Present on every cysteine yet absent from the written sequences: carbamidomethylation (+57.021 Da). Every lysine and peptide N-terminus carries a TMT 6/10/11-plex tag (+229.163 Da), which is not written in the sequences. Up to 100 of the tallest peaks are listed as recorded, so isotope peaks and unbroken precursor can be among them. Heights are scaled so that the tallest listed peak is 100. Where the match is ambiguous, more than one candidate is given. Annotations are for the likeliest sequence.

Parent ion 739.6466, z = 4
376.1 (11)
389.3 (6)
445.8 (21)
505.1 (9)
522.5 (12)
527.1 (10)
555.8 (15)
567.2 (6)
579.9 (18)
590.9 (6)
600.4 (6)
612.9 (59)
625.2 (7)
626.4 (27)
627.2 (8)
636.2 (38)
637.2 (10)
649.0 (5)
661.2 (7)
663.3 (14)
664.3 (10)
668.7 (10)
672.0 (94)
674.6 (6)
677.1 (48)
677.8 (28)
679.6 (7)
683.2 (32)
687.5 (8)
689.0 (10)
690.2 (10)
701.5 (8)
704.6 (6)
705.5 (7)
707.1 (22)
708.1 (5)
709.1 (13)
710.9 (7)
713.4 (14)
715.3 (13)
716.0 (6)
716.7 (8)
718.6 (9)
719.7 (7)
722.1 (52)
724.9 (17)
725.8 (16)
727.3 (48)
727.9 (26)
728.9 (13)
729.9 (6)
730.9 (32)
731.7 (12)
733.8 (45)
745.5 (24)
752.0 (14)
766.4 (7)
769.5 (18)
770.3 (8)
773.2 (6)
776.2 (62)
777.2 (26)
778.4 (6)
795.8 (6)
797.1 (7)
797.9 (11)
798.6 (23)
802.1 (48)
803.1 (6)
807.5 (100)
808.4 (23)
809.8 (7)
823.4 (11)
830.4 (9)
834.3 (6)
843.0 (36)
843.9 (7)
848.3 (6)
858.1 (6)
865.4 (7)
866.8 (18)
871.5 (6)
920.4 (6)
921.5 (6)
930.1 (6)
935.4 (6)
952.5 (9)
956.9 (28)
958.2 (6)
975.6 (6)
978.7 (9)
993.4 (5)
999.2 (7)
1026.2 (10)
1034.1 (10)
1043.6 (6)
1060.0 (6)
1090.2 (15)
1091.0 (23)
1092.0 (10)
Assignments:
  376.1 y1
  612.9 y8^2
  807.5 y11^2
  843.0 y12^2
  956.9 y14^2
  1091.0 y17^2
  663.3 b4
  776.2 b5
  1043.6 b8
  672.0 b11^2
  745.5 b12^2
  802.1 b13^2
  866.8 b14^2
  1090.2 b18^2
  777.2 b5+i
Call: DFGNIPGIDLAFIENGYIYHTK
Confidence in the match: 0.99
Other possibilities: none found
Mods: only the fixed ones | Molecular formula: C133[13C]8H209N29[15N]2O38 | Monoisotopic mass: 2954.5584 Da | Error: -0.4 ppm | Backbone bonds with an ion: 10 of 21 | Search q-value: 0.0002 | Protein: Endoplasmic reticulum metallopeptidase 1 (Ermp1, Q3UVK0) | Location: 329-350

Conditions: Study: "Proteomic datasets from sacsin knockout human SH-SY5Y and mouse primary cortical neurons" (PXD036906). Material from Mus musculus was analysed. The study asks how loss of sacsin, the protein mutated in the inherited cerebellar ataxia ARSACS, causes cellular deficits. Sacsin knockout and wild type human SH-SY5Y cells and mouse primary cortical neurons were profiled by proteome, phosphoproteome, kinome and surfaceome analyses. The single run here is a TMT-multiplexed primary neuron proteome search result that combines both genotypes. Proteolytic enzyme: trypsin. Note that fragmentation was by CID. Fragments were measured at unit resolution, so match them within 0.5 m/z.